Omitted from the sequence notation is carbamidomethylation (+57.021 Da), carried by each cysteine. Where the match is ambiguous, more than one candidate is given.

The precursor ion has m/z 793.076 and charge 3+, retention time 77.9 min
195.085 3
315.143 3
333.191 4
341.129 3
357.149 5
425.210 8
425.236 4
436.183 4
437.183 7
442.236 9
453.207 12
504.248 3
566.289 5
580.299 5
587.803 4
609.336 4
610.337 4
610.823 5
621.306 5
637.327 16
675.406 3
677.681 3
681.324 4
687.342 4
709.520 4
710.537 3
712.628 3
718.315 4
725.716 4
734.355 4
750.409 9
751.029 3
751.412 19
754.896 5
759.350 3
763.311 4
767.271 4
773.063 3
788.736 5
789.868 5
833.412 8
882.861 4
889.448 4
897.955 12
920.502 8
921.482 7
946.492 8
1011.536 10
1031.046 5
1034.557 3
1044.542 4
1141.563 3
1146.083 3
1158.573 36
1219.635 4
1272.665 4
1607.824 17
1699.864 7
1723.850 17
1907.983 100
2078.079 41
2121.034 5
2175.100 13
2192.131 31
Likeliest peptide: ANNGIIADTHVLPDIVNEGTWK
Confidence in the match: 99%
Modifications: none
Formula: C105H165N29O34
Matched intensity: 60%
Bonds covered: 12 of 21
Neutral mass: 2376.206 Da
Residues the ladder does not order: A1-N2, D8-H10, V11-L12, P13-D14, N17-T20, W21-K22
Assigned peaks: 333.19: y2; 357.15: b4; 425.24: int. VLPD; 453.21: b5-17; 504.25: b10^2; 566.29: b6-17; 610.34: b12^2; 637.33: b7-17; 734.36: y6; 833.41: y7; 889.45: y16-17^2; 897.96: y16^2; 946.49: y8; 1031.05: y19-17^2; 1141.56: y10-17; 1158.57: y10; 1219.64: b12; 1723.85: y15; 1907.98: y17; 2078.08: y19; 2175.10: y20-17; 2192.13: y20

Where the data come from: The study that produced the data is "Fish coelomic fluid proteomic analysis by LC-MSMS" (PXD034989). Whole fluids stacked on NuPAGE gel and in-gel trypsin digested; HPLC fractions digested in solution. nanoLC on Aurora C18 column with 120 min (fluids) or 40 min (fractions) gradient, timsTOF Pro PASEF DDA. Proteolytic enzyme: trypsin. The instrument was timsTOF Pro.